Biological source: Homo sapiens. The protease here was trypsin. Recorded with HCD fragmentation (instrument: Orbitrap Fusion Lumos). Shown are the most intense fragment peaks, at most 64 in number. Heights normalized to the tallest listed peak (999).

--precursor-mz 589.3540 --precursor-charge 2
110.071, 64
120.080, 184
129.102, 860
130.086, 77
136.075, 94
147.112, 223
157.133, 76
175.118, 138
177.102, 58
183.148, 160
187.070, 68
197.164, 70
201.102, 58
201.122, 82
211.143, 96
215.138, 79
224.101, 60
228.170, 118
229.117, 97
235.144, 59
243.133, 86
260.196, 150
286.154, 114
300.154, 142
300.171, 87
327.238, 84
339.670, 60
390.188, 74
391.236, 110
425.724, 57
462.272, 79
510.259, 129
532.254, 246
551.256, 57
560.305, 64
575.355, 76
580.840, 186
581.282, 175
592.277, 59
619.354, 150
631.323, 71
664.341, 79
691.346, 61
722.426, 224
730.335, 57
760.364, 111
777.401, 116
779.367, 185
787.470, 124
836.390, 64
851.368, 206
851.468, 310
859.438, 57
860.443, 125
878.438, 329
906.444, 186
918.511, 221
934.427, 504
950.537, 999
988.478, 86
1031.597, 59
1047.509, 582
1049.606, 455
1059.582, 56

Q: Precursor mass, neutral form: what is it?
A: 1176.693 Da, obtained as 2 × (m/z − 1.00728).

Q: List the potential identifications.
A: KVVEFLAMLK 99%

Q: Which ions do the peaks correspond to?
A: 120.080 = immonium F, 129.102 = y1-H2O, 130.086 = y1-NH3, 147.112 = y1, 211.143 = b2-NH3, 228.170 = b2, 260.196 = y2, 327.238 = b3, 391.236 = y3, 462.272 = y4, 575.355 = y5, 580.840 = parent-NH3²⁺, 722.426 = y6, 787.470 = b7, 851.468 = y7, 918.511 = b8, 950.537 = y8, 1031.597 = b9, 1049.606 = y9